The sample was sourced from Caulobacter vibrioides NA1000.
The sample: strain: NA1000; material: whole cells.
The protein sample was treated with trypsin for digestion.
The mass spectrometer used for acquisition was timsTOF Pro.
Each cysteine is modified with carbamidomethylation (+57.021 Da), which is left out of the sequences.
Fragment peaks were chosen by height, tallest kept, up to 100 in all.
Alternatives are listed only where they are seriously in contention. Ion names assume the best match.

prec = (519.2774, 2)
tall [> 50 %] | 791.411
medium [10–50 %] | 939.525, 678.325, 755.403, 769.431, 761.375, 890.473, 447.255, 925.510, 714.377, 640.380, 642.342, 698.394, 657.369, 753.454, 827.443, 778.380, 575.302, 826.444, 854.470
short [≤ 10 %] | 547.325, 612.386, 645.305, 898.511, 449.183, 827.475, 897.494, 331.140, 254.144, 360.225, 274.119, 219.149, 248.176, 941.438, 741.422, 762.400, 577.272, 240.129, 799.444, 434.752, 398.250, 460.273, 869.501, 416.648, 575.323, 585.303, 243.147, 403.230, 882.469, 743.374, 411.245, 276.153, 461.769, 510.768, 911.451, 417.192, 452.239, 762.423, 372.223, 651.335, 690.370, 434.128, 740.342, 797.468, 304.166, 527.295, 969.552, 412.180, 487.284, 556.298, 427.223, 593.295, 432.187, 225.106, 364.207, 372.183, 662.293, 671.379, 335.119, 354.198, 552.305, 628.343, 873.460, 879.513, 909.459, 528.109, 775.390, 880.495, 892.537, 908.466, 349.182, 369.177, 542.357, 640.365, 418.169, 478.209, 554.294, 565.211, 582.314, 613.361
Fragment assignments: 447.255 (y4); 678.325 (y6); 791.411 (y7); 890.473 (y8); 360.225 (b3); 690.370 (b6); 243.147 (y2-H2O); 873.460 (y8-NH3); 219.149 (a2); 510.768 (precursor-NH3^2)
Putative IDs:
- FVLCAVSNK | near certain
Calculated mass: 1036.5376 Da | Mass error: +2.6 ppm | Explained intensity: 24% | Backbone bonds with an ion: 5 of 8 | Protein match: DUF2093 domain-containing protein (CCNA_02330, A0A0H3CA61) | Protein's organism: Caulobacter vibrioides | Stretches of unproven order: C4-A5, S7-K9